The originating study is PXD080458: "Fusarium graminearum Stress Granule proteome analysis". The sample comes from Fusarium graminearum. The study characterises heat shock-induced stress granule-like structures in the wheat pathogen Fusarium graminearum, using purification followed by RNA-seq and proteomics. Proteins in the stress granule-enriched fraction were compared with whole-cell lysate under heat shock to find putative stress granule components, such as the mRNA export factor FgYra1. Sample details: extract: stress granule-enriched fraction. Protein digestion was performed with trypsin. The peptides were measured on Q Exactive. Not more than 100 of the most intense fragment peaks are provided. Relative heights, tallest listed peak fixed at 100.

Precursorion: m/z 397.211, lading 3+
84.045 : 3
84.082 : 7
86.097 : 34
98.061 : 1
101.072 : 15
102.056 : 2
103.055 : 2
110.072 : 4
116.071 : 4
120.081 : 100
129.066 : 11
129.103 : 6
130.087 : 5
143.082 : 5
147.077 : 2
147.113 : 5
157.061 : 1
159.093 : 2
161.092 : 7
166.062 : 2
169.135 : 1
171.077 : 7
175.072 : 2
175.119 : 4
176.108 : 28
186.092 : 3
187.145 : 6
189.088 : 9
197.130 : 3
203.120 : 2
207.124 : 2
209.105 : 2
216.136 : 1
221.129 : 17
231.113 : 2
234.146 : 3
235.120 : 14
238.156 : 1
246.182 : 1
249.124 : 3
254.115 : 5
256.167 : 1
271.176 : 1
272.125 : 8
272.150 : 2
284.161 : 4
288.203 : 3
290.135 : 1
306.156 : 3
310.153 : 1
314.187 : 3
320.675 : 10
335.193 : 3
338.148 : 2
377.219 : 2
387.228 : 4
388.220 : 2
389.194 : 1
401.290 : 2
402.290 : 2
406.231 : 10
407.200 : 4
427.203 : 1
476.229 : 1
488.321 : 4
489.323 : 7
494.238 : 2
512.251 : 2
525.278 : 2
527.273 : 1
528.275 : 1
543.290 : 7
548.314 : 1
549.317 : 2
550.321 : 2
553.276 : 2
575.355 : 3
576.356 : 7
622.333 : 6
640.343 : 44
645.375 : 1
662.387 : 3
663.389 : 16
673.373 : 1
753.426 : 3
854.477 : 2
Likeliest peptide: FTSTIPHATSK
Estimated probability: 99%
Modifications: none | Elemental formula: C53H84N14O17 | Monoisotopic mass: 1188.6139 Da | Share of listed intensity explained: 64% | Protein match: Cytochrome oxidase c assembly domain-containing protein (FUG_LOCUS831, A0A4U9F0P1) | Residues: 16-26 | Organism: Gibberella zeae | Measured neutral mass: 1188.611 Da | Order not shown by the fragments: F1-T2
Annotation: 147.113 is y1; 234.146 is y2; 335.193 is y3; 406.231 is y4; 543.290 is y5; 272.150 is y5^2; 640.343 is y6; 320.675 is y6^2; 753.426 is y7; 377.219 is y7^2; 854.477 is y8; 249.124 is b2; 129.103 is y1-H2O; 130.087 is y1-NH3; 216.136 is y2-H2O; 159.093 is y3-H2O^2; 388.220 is y4-H2O; 525.278 is y5-H2O; 622.333 is y6-H2O; 231.113 is b2-H2O; 221.129 is a2; 161.092 is internal TS-CO; 171.077 is internal TS-H2O; 189.088 is internal TS; 207.124 is internal PH-CO; 209.105 is internal HA; 235.120 is internal PH; 272.125 is internal TST-H2O; 290.135 is internal TST; 306.156 is internal PHA; 310.153 is internal HAT; 494.238 is internal PHATS; 84.082 is immonium K-NH3; 86.097 is immonium L/I; 110.072 is immonium H; 120.081 is immonium F